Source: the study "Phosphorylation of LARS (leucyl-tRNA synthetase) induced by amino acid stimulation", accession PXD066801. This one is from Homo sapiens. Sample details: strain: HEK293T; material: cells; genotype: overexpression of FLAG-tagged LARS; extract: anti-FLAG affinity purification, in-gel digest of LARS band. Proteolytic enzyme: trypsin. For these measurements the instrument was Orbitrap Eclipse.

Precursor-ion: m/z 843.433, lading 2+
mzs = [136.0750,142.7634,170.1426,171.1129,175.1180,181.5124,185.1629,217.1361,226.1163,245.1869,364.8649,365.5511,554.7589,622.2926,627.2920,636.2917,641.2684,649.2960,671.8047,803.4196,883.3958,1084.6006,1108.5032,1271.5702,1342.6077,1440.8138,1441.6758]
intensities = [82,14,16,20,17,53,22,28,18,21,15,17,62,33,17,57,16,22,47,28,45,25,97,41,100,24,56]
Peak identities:
  136.0750 imm(Y)
  171.1129 internal AV
  226.1163 internal PQ
  245.1869 y2
  554.7589 b10^2+
  627.2920 b11-H2O^2+
  636.2917 b11^2+
  671.8047 b12^2+
  883.3958 b8
  1108.5032 b10
  1271.5702 b11
  1342.6077 b12
  1441.6758 b13
Interpretation: ASVMLEHDPQYAVIL, 0.85; else other, 0.15
Modifications: none | Monoisotopic mass: 1684.8494 Da | Intensity explained: 67% | From protein: Eukaryotic translation initiation factor 5B (EIF5B, O60841) | Position in protein: 1021-1035 | Protein's organism: Homo sapiens | Measured neutral mass: 1684.851 Da | Order not shown by the fragments: A1-D8, P9-Q10